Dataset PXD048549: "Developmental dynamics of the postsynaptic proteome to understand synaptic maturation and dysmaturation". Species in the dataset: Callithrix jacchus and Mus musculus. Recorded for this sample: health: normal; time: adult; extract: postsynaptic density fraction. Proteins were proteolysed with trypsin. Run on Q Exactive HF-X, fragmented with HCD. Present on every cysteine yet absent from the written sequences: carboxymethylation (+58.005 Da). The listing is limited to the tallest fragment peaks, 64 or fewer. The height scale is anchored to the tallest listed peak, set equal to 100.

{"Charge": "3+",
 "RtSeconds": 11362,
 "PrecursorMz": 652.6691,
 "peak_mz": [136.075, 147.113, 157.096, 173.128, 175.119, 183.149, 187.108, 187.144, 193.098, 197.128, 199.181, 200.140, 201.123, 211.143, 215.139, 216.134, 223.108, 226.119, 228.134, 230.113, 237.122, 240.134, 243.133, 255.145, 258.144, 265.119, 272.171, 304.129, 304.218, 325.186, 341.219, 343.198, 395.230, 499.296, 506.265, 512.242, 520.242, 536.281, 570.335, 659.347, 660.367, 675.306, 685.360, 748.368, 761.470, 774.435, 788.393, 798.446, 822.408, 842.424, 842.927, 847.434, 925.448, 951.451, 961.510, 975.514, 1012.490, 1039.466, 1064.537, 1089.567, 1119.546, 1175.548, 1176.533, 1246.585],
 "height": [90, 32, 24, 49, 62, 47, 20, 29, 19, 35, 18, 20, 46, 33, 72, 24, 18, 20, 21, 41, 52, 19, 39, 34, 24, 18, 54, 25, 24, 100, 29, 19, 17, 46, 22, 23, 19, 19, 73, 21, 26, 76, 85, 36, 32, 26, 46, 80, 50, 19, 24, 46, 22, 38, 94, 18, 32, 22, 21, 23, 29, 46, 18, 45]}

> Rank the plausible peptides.
GSKPLNIAYSHIYSSYR - secure, 99%

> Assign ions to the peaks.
{"136.075": "immonium Y", "175.119": "y1", "255.145": "b3-H2O", "325.186": "internal PLN", "341.219": "internal LNI", "512.242": "y4", "675.306": "y5", "788.393": "y6", "842.424": "y14 2+", "842.927": "y14 2+ isotope", "925.448": "y7", "1012.490": "y8", "1175.548": "y9", "1246.585": "y10"}

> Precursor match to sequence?
The m/z should be 652.6706 in theory, so the error is -2.4 ppm.

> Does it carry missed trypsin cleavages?
The peptide contains none.

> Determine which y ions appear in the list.
y1, y4, y5, y6, y7, y8, y9, y10 and y14.

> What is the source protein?
Cytoplasmic FMR1-interacting protein 2 (Cyfip2, Q5SQX6, Mus musculus), residues 889 to 905; the same sequence is also encoded elsewhere (other genes: 1).